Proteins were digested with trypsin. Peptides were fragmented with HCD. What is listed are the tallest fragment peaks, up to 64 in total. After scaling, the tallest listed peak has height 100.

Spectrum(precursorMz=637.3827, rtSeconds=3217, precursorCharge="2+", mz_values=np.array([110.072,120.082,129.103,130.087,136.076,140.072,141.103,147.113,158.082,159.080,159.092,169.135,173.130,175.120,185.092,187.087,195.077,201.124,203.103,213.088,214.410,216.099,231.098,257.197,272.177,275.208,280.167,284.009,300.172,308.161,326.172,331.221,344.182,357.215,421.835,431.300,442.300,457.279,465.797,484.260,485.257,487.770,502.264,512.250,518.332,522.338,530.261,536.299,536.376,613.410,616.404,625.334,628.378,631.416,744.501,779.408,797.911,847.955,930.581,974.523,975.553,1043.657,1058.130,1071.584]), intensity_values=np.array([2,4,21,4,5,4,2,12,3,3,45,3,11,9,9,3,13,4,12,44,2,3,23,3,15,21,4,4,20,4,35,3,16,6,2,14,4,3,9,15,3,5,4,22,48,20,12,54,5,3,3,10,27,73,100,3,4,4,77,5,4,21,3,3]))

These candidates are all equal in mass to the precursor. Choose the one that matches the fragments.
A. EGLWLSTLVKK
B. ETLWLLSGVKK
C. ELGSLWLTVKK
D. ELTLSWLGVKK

The answer is B, ETLWLLSGVKK.

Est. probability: 0.99
Fragment ions: 147.113 is y1, 275.208 is y2, 431.300 is y4, 518.332 is y5, 631.416 is y6, 744.501 is y7, 930.581 is y8, 465.797 is y8^2, 1043.657 is y9, 522.338 is y9^2, 231.098 is b2, 344.182 is b3, 530.261 is b4, 129.103 is y1-18, 130.087 is y1-17, 257.197 is y2-18, 613.410 is y6-18, 457.279 is y8-17^2, 213.088 is b2-18, 326.172 is b3-18, 512.250 is b4-18, 625.334 is b5-18, 203.103 is a2, 502.264 is a4, 628.378 is precursor-18^2, 173.130 is internal LS-28, 201.124 is internal LS, 272.177 is internal LW-28, 300.172 is internal LW, 357.215 is internal LSGV, 159.092 is Imm-W